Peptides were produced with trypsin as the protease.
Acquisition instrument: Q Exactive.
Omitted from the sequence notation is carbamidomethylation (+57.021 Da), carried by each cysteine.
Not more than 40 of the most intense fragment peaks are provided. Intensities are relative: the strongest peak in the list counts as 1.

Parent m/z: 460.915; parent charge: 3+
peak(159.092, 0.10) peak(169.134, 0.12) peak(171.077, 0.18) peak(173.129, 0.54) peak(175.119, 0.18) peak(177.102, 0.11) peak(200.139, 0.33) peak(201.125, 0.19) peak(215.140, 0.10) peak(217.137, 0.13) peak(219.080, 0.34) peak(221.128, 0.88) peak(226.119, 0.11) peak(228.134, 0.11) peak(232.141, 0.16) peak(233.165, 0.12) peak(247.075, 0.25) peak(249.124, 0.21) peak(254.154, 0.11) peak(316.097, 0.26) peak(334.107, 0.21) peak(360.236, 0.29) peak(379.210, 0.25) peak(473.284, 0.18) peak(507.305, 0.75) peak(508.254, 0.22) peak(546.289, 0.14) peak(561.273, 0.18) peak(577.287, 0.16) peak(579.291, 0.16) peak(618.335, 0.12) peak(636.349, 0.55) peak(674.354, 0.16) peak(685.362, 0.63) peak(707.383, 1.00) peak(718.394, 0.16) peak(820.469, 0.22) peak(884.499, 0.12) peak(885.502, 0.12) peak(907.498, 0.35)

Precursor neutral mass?
Multiplying (m/z − 1.00728) by 3 gives a neutral mass of 1379.723 Da.

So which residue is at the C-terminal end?
Lysine, symbol K.

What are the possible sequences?
#1 VKDMSLAEFGRK	99%

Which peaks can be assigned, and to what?
707.383 y6, 507.305 y4, 636.349 y5, 907.498 y8, 360.236 y3, 316.097 DMS-H2O internal, 820.469 y7, 334.107 DMS internal, 561.273 b5, 674.354 b6, 577.287 y10^2+, 618.335 y5-H2O, 254.154 y4^2+